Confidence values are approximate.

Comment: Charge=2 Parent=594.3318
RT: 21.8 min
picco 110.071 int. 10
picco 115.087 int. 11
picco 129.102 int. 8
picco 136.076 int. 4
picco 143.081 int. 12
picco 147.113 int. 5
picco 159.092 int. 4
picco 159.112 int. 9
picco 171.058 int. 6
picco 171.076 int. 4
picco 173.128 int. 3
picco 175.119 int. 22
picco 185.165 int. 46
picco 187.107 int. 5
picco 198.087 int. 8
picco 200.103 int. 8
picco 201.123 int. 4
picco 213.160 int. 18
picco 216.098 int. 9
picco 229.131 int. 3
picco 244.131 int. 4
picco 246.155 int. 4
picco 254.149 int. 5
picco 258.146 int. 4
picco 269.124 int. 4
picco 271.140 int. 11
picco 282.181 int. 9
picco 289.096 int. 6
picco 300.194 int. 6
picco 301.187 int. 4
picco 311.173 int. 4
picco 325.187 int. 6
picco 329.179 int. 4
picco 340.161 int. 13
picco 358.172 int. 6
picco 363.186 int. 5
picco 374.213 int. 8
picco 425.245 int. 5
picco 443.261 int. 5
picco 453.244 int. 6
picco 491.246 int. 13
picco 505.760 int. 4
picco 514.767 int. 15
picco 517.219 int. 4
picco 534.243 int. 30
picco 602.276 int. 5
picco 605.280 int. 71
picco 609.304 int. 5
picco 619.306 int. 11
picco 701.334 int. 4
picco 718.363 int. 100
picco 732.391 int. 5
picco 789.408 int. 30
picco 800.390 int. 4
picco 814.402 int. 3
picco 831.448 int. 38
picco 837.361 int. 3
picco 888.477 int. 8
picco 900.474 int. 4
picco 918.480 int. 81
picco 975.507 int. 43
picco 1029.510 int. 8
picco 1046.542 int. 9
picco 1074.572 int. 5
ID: IVSVGIQGASEK
Confidence in the match: 99%
Modifications: none
Molecular formula: C51H90N14O18
Theoretical neutral mass: 1186.6558 Da
Error: -5.6 ppm
Share of listed intensity explained: 29%
Bonds covered: 9 of 11
Neutral mass: 1186.649 Da
Fragment annotation: 185.17 -> a2, 975.51 -> y10, 789.41 -> y8, 213.16 -> b2, 491.25 -> y5, 619.31 -> y6, 282.18 -> b3-H2O, 216.10 -> internal GAS, 198.09 -> internal GAS-H2O, 888.48 -> y9, 129.10 -> y1-H2O, 300.19 -> b3, 147.11 -> y1, 1074.57 -> y11, 363.19 -> y3, 602.28 -> y6-NH3, 732.39 -> y7, 258.15 -> y2-H2O, 244.13 -> internal SVG
Probable co-eluting peptide: AAQSLLAC[Carbamidomethyl]GAAR (2+), giving 143.08 -> b2, 175.12 -> y1, 246.16 -> y2, 271.14 -> b3, 358.17 -> b4, 374.21 -> y4, 534.24 -> y5, 605.28 -> y6, 718.36 -> y7, 831.45 -> y8, 918.48 -> y9, 1046.54 -> y10

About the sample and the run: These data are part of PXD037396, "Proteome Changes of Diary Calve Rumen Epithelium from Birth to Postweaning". The sample analysed here came from Bos taurus. Conditions of this sample: strain: Holstein; material: rumen epithelium. enzyme=trypsin. The measurements used Q Exactive HF as the mass spectrometer and HCD for fragmentation.